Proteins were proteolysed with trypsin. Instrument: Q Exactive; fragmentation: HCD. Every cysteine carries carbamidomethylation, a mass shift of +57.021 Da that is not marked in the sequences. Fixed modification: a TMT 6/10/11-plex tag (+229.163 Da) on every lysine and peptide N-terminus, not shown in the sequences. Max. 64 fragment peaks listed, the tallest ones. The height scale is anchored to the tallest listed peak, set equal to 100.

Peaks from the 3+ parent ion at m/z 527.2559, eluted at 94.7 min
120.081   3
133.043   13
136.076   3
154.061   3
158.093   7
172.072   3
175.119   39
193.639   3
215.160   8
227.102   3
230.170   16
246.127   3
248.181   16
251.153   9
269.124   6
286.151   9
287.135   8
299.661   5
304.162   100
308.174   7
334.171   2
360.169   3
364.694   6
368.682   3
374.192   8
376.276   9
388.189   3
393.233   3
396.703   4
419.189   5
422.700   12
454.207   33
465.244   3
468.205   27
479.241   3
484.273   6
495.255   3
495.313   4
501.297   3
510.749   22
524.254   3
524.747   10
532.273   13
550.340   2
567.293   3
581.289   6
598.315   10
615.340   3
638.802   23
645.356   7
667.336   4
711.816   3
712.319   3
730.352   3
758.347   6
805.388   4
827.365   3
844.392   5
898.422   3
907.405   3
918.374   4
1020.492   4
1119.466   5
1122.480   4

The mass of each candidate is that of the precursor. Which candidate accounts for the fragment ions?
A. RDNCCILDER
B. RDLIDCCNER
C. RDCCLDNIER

Best fit: A
Matched b and y ions stand at 16 for A, 6 for B and 6 for C.

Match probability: 99%
Explained peaks:
- y1, 175.119
- y2, 304.162
- y3, 419.189
- y4, 532.273
- y5, 645.356
- y6, 805.388
- b1^2, 193.639
- b2, 501.297
- b2^2, 251.153
- b3, 615.340
- b3^2, 308.174
- b4^2, 388.189
- b5^2, 468.205
- b6^2, 524.747
- b7^2, 581.289
- b8^2, 638.802
- y1-NH3, 158.093
- y2-H2O, 286.151
- y2-NH3, 287.135
- b2-NH3, 484.273
- b3-NH3, 598.315
- b3-NH3^2, 299.661
- b4-NH3, 758.347
- b5-NH3, 918.374
- immonium C(cam), 133.043
- whole tag, 230.170